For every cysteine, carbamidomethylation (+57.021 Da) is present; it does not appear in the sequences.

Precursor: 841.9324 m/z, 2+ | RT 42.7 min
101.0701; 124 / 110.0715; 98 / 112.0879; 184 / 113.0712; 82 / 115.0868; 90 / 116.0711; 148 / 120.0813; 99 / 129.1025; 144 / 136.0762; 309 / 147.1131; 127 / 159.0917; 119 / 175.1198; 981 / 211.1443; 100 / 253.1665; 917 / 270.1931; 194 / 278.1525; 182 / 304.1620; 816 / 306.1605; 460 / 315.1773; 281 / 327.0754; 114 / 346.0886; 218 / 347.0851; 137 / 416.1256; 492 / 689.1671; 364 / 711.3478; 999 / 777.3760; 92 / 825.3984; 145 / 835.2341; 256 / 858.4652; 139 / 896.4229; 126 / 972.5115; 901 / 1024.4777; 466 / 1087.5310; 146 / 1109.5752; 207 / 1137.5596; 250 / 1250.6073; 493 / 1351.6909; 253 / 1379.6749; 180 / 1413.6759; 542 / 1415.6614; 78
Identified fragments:
| m/z | ion |
|---|---|
| 175.1198 | y1 |
| 304.1620 | y2 |
| 858.4652 | y7 |
| 972.5115 | y8 |
| 1087.5310 | y9 |
| 1250.6073 | y10 |
| 1413.6759 | y11 |
| 270.1931 | b2 |
| 711.3478 | b5 |
| 825.3984 | b6 |
| 896.4229 | b7 |
| 1024.4777 | b8 |
| 1137.5596 | b9 |
| 1379.6749 | b11 |
| 253.1665 | b2-NH3 |
| 1109.5752 | a9 |
| 101.0701 | Q immonium |
| 112.0879 | R-NH3 immonium |
| 136.0762 | Y immonium |
Shortlist:
  LRYYDNAQLLEER 99%
Elemental formula: C74H115N21O24
Precursor mass error: +4.7 ppm
Matched intensity: 67%
Bonds covered: 10 of 12
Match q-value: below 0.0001
From protein: Cytoplasmic filament protein A (HMPREF9195_01618, A0AA87TEN0)
Position in protein: 390-402

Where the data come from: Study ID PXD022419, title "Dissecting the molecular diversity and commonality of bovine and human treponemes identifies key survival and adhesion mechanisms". Recorded for this sample: material: cell pellet. Proteins were proteolysed with trypsin. Instrument used: Q Exactive.